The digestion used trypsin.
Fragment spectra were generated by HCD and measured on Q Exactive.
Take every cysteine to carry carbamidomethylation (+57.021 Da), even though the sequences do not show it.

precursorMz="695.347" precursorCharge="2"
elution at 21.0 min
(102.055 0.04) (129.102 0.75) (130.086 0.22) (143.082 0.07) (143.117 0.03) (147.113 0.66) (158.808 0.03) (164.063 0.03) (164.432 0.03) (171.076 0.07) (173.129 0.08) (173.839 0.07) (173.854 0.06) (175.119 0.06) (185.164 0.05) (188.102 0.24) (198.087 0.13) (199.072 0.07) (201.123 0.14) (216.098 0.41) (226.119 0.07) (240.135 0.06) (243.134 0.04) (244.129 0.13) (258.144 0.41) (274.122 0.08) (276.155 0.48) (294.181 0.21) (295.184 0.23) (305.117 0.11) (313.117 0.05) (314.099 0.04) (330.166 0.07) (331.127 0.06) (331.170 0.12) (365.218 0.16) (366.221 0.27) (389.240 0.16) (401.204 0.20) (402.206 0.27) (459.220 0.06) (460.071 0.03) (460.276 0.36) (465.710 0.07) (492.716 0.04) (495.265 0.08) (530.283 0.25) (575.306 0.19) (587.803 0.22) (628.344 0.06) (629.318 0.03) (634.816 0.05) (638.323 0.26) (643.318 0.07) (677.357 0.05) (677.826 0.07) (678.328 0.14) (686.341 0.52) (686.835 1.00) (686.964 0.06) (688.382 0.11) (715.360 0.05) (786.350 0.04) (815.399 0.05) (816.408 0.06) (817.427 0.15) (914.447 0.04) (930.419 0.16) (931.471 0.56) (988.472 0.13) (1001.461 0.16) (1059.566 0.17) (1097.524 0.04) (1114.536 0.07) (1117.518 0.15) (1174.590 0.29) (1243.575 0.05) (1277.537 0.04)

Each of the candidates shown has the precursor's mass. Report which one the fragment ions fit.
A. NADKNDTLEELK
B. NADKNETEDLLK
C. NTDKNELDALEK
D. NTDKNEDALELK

C fits best. Match counts for b and y ions: 5 for A, 3 for B, 22 for C and 15 for D.

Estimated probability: 0.99
Marked peaks:
| m/z | ion |
|---|---|
| 147.113 | y1 |
| 276.155 | y2 |
| 389.240 | y3 |
| 460.276 | y4 |
| 575.306 | y5 |
| 688.382 | y6 |
| 817.427 | y7 |
| 931.471 | y8 |
| 1059.566 | y9 |
| 530.283 | y9++ |
| 1174.590 | y10 |
| 587.803 | y10++ |
| 638.323 | y11++ |
| 216.098 | b2 |
| 331.127 | b3 |
| 459.220 | b4 |
| 815.399 | b7 |
| 930.419 | b8 |
| 465.710 | b8++ |
| 1001.461 | b9 |
| 1114.536 | b10 |
| 1243.575 | b11 |
| 129.102 | y1-H2O |
| 130.086 | y1-NH3 |
| 258.144 | y2-H2O |
| 914.447 | y8-NH3 |
| 629.318 | y11-H2O++ |
| 198.087 | b2-H2O |
| 199.072 | b2-NH3 |
| 313.117 | b3-H2O |
| 314.099 | b3-NH3 |
| 492.716 | b9-NH3++ |
| 1097.524 | b10-NH3 |
| 188.102 | a2 |
| 686.341 | prec-H2O++ |
| 686.835 | prec-NH3++ |
| 243.134 | internal EL |
| 244.129 | internal DK |
| 102.055 | imm E |